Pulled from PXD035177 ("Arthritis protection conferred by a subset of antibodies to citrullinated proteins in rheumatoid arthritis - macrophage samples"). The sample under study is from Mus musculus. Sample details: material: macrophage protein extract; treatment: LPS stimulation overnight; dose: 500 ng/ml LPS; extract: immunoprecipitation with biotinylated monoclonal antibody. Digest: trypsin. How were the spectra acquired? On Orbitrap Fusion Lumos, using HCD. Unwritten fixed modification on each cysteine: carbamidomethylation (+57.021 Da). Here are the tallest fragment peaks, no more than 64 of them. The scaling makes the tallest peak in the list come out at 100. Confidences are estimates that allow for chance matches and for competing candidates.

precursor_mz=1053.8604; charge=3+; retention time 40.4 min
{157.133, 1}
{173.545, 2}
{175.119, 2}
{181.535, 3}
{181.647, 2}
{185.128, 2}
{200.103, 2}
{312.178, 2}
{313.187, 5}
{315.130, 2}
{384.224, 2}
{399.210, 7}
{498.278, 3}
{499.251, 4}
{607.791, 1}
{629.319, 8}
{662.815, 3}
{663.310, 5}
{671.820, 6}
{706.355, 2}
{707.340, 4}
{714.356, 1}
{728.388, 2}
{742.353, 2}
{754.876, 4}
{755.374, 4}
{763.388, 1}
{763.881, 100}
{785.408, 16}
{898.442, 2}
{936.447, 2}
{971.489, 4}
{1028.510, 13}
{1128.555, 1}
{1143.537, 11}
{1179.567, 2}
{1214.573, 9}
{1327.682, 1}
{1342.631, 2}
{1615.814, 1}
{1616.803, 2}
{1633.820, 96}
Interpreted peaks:
  175.12 y(1)
  312.18 y(2)
  313.19 int LQA
  399.21 y(3)
  498.28 y(4)
  629.32 y(5)
  728.39 y(6)
  785.41 y(7)
  971.49 y(8)
  1028.51 y(9)
  1143.54 y(10)
  1327.68 b(13)
  1615.81 b(15)
Peptide candidates:
- VNQIGSVTESLQACKLAQSN[+0.9840]GWGVMVSHR via the M+2 peak (75%)
- VNQIGSVTESLQACKLAQSNGWGVMVSHR via the M+3 peak (5%)
- VNQIGSVTESIQACKLAQSNGWGVMVSHR via the M+3 peak (5%)
Neutral mass: 3158.559 Da (M+2 peak)